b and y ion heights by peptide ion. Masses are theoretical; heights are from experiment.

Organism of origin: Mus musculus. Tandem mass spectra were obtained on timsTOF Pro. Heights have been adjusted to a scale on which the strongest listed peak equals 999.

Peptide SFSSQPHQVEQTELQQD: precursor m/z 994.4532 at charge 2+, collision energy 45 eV
322.140 → 414 "b(3)" | 390.162 → 999 "y(3)" | 503.246 → 366 "y(4)"
537.230 → 406 "b(5)" | 632.289 → 512 "y(5)" | 733.336 → 634 "y(6)"
771.342 → 763 "b(7)" | 861.395 → 260 "y(7)" | 899.401 → 366 "b(8)"
990.437 → 309 "y(8)" | 998.469 → 276 "b(9)" | 1089.506 → 439 "y(9)"

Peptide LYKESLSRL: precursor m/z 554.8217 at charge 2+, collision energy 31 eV
375.235 → 535 "y(3)" | 405.250 → 97 "b(3)" | 488.319 → 210 "y(4)"
534.292 → 282 "b(4)" | 575.351 → 352 "y(5)" | 621.324 → 27 "b(5)"
704.394 → 999 "y(6)" | 734.408 → 197 "b(6)" | 821.440 → 64 "b(7)"
832.489 → 832 "y(7)" | 995.552 → 267 "y(8)"

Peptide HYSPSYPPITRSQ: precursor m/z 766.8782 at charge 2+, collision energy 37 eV
301.130 → 320 "b(2)" | 388.162 → 999 "b(3)" | 491.257 → 471 "y(4)"
572.246 → 273 "b(5)" | 604.341 → 688 "y(5)" | 701.394 → 698 "y(6)"
735.310 → 547 "b(6)" | 798.447 → 613 "y(7)" | 832.362 → 462 "b(7)"
961.510 → 245 "y(8)"

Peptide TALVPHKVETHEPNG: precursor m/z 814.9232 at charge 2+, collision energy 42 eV
385.245 → 523 "b(4)" | 416.178 → 999 "y(4)" | 553.237 → 476 "y(5)"
654.284 → 221 "y(6)" | 747.451 → 627 "b(7)" | 882.395 → 883 "y(8)"
975.562 → 848 "b(9)" | 1010.490 → 372 "y(9)"

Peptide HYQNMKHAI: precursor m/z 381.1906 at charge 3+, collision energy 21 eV
300.170 → 271 "y(5)^2+" | 301.130 → 285 "b(2)" | 340.198 → 401 "y(3)"
429.188 → 292 "b(3)" | 468.293 → 113 "y(4)" | 470.216 → 999 "b(7)^2+"
502.753 → 447 "y(8)^2+" | 505.735 → 383 "b(8)^2+" | 543.231 → 165 "b(4)"
599.333 → 123 "y(5)" | 674.271 → 186 "b(5)" | 713.376 → 91 "y(6)"
802.366 → 193 "b(6)" | 841.435 → 218 "y(7)"

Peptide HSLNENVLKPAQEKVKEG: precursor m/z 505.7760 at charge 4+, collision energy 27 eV
333.177 → 539 "y(3)" | 338.182 → 639 "b(3)" | 348.159 → 668 "b(6)^2+"
397.693 → 704 "b(7)^2+" | 432.245 → 963 "y(4)" | 444.743 → 158 "y(8)^2+"
452.225 → 625 "b(4)" | 493.269 → 999 "y(9)^2+" | 557.317 → 862 "y(10)^2+"
560.340 → 439 "y(5)" | 581.268 → 597 "b(5)" | 602.328 → 539 "b(11)^2+"
613.859 → 647 "y(11)^2+" | 663.393 → 539 "y(12)^2+" | 689.383 → 251 "y(6)"
695.311 → 697 "b(6)" | 720.414 → 546 "y(13)^2+" | 730.878 → 539 "b(13)^2+"
784.936 → 647 "y(14)^2+" | 794.379 → 302 "b(7)" | 794.926 → 323 "b(14)^2+"
817.441 → 280 "y(7)" | 841.957 → 374 "y(15)^2+" | 888.479 → 216 "y(8)"
907.463 → 172 "b(8)" | 985.531 → 560 "y(9)" | 1035.558 → 158 "b(9)"

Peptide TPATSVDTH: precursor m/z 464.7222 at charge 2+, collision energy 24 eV
371.193 → 293 "b(4)" | 372.151 → 380 "y(3)" | 458.225 → 216 "b(5)"
471.220 → 711 "y(4)" | 558.252 → 437 "y(5)" | 659.299 → 682 "y(6)"
672.320 → 106 "b(7)" | 730.337 → 999 "y(7)" | 773.368 → 355 "b(8)"
827.389 → 346 "y(8)"

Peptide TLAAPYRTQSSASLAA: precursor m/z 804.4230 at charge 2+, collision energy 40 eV
357.213 → 999 "b(4)" | 361.208 → 281 "y(4)" | 432.245 → 203 "y(5)"
454.266 → 333 "b(5)" | 519.277 → 316 "y(6)" | 606.309 → 234 "y(7)"
617.329 → 515 "b(6)" | 734.368 → 294 "y(8)" | 773.430 → 281 "b(7)"
874.478 → 272 "b(8)" | 991.517 → 225 "y(10)" | 1002.537 → 346 "b(9)"
1089.569 → 177 "b(10)"